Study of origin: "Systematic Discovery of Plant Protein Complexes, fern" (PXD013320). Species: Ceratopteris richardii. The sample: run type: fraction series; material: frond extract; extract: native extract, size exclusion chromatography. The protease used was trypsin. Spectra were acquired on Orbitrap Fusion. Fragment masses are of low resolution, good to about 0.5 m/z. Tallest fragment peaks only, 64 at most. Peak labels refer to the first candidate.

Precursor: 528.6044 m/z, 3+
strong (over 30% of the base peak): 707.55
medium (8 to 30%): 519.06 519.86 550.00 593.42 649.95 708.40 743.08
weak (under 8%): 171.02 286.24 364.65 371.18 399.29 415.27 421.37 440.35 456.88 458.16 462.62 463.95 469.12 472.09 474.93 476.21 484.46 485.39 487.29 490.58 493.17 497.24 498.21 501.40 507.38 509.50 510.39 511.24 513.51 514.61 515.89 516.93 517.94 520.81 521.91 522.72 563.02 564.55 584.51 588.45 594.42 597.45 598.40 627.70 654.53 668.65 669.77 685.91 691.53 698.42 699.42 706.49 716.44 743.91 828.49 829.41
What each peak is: 597.45 is y5, 421.37 is y7++ +IM, 456.88 is y8++ +A, 550.00 is y9++ +W, 593.42 is y10++ +S, 649.95 is y11++ +L, 707.55 is y12++ +D, 743.08 is y13++ +A, 171.02 is b2 +VA, 286.24 is b3 +D, 399.29 is b4 +L, 563.02 is b10++
Putative IDs:
1. VADLSWAIMHEVGR - very strong
Matched intensity: 54%; Bonds covered: 9 of 13